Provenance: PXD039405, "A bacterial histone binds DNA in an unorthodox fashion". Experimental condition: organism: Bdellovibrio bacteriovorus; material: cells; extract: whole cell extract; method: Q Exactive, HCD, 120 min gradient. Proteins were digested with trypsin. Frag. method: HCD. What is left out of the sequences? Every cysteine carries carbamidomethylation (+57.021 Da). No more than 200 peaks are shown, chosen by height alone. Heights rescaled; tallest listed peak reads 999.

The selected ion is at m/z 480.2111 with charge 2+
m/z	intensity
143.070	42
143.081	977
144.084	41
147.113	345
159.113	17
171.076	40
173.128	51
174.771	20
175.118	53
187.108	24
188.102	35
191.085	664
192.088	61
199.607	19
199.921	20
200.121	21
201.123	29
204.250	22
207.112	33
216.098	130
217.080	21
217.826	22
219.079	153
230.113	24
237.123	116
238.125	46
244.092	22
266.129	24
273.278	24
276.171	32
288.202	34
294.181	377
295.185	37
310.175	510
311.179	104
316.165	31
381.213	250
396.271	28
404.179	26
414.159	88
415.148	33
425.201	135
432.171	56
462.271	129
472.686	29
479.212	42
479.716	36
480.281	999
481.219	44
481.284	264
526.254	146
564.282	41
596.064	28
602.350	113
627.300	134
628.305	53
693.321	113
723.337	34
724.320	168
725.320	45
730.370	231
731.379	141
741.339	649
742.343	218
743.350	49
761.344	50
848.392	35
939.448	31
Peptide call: SMNTTDYK, probability 99%
Modifications: none; Monoisotopic mass: 958.4066 Da; Precursor mass error: +1.1 ppm; Intensity explained: 43%; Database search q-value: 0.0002; Order not fixed by the main ion series: S1-M2
Identified fragments:
147.11: y1
310.18: y2
425.20: y3
526.25: y4
627.30: y5
741.34: y6
219.08: b2
723.34: y6-H2O
724.32: y6-NH3
191.09: a2
188.10: internal NT-CO
216.10: internal NT
217.08: internal TD
432.17: internal NTTD
192.09: a2 13C
311.18: y2 13C
628.31: y5 13C
725.32: y6-NH3 13C
742.34: y6 13C
743.35: y6 13C2